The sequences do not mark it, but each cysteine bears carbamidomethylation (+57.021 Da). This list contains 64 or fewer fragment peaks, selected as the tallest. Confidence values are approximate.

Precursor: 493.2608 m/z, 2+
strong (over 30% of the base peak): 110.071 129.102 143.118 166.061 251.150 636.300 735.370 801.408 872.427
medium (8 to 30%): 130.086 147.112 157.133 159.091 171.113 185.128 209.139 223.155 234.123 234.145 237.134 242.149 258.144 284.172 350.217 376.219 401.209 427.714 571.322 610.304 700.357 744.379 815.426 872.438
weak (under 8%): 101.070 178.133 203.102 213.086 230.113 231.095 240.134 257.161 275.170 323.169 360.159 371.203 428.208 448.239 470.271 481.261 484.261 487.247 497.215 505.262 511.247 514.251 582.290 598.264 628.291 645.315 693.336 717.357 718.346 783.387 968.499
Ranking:
1) LHVMETQK: confident
Modifications: none | Molecular formula: C42H72N12O13S | Precursor error: +0.8 ppm | Share of listed intensity explained: 61% | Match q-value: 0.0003 | Residues whose order the peaks leave open: none
What each peak is: b2 at 251.150 | y6 at 735.370 | y7 at 872.427 | y5 at 636.300 | y1-H2O at 129.102 | immonium H at 110.071 | b3 at 350.217 | a2 at 223.155 | y1 at 147.112 | y3 at 376.219 | int HV at 237.134 | int HV-CO at 209.139 | y1-NH3 at 130.086 | y7-H2O^2 at 427.714 | y2-NH3 at 258.144 | b5 at 610.304 | y4 at 505.262 | y2 at 275.170 | y2-H2O at 257.161 | int HVME at 497.215 | y7-NH3^2 at 428.208 | int TQ at 230.113 | int ET at 231.095 | immonium Q at 101.070 | b6-H2O at 693.336 | y6-NH3 at 718.346 | int ET-H2O at 213.086 | b4 at 481.261 | y6-H2O at 717.357 | int ET-CO at 203.102 | y4-H2O at 487.247 | int VME at 360.159

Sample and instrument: The digestion used trypsin. Measured on Orbitrap Fusion Lumos.